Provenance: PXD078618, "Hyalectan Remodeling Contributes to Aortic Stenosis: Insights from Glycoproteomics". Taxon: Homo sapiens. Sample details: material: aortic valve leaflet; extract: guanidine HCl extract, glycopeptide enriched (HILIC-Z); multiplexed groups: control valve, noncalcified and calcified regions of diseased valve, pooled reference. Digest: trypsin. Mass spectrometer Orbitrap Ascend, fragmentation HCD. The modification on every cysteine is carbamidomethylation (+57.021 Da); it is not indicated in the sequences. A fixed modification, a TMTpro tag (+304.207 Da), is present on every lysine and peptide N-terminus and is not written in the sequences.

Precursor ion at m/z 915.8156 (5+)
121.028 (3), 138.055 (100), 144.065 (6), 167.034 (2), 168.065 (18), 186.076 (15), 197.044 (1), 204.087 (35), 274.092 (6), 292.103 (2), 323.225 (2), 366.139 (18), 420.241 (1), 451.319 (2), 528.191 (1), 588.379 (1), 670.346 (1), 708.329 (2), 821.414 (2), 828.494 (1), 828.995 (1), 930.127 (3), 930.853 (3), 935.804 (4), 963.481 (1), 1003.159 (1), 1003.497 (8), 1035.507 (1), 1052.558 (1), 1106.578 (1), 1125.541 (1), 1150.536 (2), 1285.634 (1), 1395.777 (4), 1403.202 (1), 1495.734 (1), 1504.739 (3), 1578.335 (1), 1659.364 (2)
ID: DQCIVDDITYNVNDTFHK with an N-glycan of about 1769 Da, composition not settled, taking the precursor as the M+1 isotope peak - highly likely, 90%
Observed mass: 4574.042 Da
Peak annotations: HexNAc fragment oxonium (138.055) | HexNAc fragment oxonium (144.065) | HexNAc-2H2O oxonium (168.065) | HexNAc-H2O oxonium (186.076) | HexNAc oxonium (204.087) | HexHexNAc oxonium (366.139) | b1+ (420.241) | y1+ (451.319) | Hex2HexNAc oxonium (528.191) | y2+ (588.379) | b3+ (708.329) | b4+ (821.414) | Y0+++ (935.804) | Y1+++ (1003.497) | b6+ (1035.507) | b7+ (1150.536) | Y0++ (1403.202) | Y1++ (1504.739)